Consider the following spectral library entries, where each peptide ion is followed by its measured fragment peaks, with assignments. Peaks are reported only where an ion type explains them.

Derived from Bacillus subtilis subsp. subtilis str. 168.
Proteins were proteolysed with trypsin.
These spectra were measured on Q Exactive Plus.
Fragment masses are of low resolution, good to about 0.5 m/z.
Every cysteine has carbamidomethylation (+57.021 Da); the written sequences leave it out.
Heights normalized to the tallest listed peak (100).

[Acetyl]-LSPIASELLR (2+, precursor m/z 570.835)
[
Masse 966.4, Int. 2 b9
Masse 899.5, Int. 6 y8 isotope
Masse 898.6, Int. 100 y8
Masse 880.6, Int. 1 y8-H2O
Masse 853.4, Int. 3 b8
Masse 801.5, Int. 4 y7
Masse 689.6, Int. 1 y6 isotope
Masse 688.5, Int. 14 y6
Masse 617.4, Int. 13 y5
Masse 530.4, Int. 4 y4
Masse 524.4, Int. 4 b5
Masse 493.3, Int. 21 y9 2+
Masse 453.2, Int. 3 b4
Masse 449.8, Int. 53 y8 2+
Masse 401.4, Int. 2 y3
Masse 288.2, Int. 2 y2
Masse 243.1, Int. 9 b2
Masse 225.0, Int. 11 b2-H2O
Masse 215.2, Int. 4 a2
]
Confidence: fairly confident

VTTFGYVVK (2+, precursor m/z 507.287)
[
Masse 914.6, Int. 3 y8
Masse 867.5, Int. 3 b8
Masse 814.6, Int. 4 y7 isotope
Masse 813.6, Int. 40 y7
Masse 795.5, Int. 8 y7-H2O
Masse 768.4, Int. 2 b7
Masse 713.4, Int. 2 y6 isotope
Masse 712.4, Int. 17 y6
Masse 696.5, Int. 2 y6-NH3 isotope
Masse 695.5, Int. 5 y6-NH3
Masse 566.5, Int. 4 y5 isotope
Masse 565.3, Int. 17 y5
Masse 407.2, Int. 4 y7 2+
Masse 398.3, Int. 100 y7-H2O 2+
Masse 356.9, Int. 5 y6 2+
Masse 284.2, Int. 3 b3-H2O
Masse 201.1, Int. 6 b2
]
Confidence: confident